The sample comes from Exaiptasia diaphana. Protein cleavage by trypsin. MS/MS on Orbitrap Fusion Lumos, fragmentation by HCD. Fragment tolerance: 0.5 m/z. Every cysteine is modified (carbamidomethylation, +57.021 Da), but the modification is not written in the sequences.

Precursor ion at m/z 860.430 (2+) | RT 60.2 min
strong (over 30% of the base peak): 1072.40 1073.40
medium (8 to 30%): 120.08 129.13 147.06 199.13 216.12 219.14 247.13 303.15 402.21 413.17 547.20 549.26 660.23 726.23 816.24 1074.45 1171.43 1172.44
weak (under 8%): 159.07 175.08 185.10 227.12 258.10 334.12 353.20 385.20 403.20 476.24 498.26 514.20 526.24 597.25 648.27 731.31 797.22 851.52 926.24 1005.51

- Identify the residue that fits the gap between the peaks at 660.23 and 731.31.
  The two peaks differ by 71.08; this matches alanine (A), residue mass 71.04.

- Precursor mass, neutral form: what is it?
  Applying (m/z − 1.00728) × 2 yields 1718.845 Da.

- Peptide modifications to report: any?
  No, none to report.

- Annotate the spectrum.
  147.06: y1 +K
476.24: y4 +EAE
547.20: y5 +A
660.23: y6 +L
731.31: y7 +A
1072.40: y10 +PDE
1171.43: y11 +V
247.13: b2 +FV
334.12: b3 +S
549.26: b5 +SQ
648.27: b6 +V
129.13: y1-H2O
258.10: y2-H2O
219.14: a2
851.52: precursor-H2O 2+
1073.40: y10 isotope
1172.44: y11 isotope

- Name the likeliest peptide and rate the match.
  FVSSQVPDEALAEAEK, probability 99%